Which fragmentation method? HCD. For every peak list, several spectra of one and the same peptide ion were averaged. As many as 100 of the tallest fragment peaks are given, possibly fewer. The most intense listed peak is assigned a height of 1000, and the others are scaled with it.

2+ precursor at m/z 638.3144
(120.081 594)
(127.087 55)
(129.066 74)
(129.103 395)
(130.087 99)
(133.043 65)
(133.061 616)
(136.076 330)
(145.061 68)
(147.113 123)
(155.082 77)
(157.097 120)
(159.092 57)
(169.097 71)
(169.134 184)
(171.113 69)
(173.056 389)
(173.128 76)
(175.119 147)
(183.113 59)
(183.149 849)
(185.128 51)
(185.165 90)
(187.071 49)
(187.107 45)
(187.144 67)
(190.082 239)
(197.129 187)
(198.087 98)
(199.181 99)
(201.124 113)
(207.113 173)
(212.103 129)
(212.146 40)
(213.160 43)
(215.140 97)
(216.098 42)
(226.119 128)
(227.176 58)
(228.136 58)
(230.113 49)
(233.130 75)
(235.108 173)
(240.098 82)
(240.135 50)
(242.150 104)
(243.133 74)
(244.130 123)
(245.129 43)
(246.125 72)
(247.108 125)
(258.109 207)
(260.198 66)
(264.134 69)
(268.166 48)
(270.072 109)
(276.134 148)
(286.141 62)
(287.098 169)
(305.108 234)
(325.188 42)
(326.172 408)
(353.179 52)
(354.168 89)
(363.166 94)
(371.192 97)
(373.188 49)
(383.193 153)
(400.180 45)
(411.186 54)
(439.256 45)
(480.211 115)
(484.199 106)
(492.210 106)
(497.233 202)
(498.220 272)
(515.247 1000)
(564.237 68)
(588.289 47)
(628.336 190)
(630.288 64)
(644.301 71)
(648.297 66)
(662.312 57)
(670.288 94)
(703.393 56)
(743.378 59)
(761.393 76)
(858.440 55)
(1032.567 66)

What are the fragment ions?
515.247 (y5) | 133.061 (y1) | 120.081 (F immonium) | 326.172 (internal PID) | 129.103 (a2) | 173.056 (y2-NH3) | 498.220 (y5-NH3) | 190.082 (y2) | 305.108 (y3) | 258.109 (internal QE) | 497.233 (y5-H2O) | 628.336 (y6) | 235.108 (internal SF) | 207.113 (internal SF-CO) | 287.098 (y3-H2O) | 383.193 (internal PIDG) | 276.134 (internal FQ) | 226.119 (b3-H2O) | 244.130 (b3) | 157.097 (b2) | 492.210 (internal SFQE) | 371.192 (internal QEL) | 215.140 (internal EL-CO) | 363.166 (internal SFQ) | 240.098 (internal QE-H2O) | 761.393 (b7) | 243.133 (internal EL) | 169.097 (internal VS-H2O) | 648.297 (b6) | 630.288 (b6-H2O) | 286.141 (internal IDG) | 743.378 (b7-H2O) | 858.440 (b8) | 353.179 (internal QEL-H2O) | 230.113 (internal QE-CO) | 373.188 (b4-H2O) | 439.256 (internal LPID) | 187.107 (internal VS) | 400.180 (y4-H2O) | 245.129 (b3 iso1)

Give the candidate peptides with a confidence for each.
GVSFQELPIDGN (prob. 99%)

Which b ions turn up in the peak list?
b2, b3, b6, b7 and b8.

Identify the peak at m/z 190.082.
m/z 190.082 represents y2, namely the last 2 residues (GN), charge 1+.

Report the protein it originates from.
Glutaredoxin 3 (grxC, P0AC62), residues 26 to 37.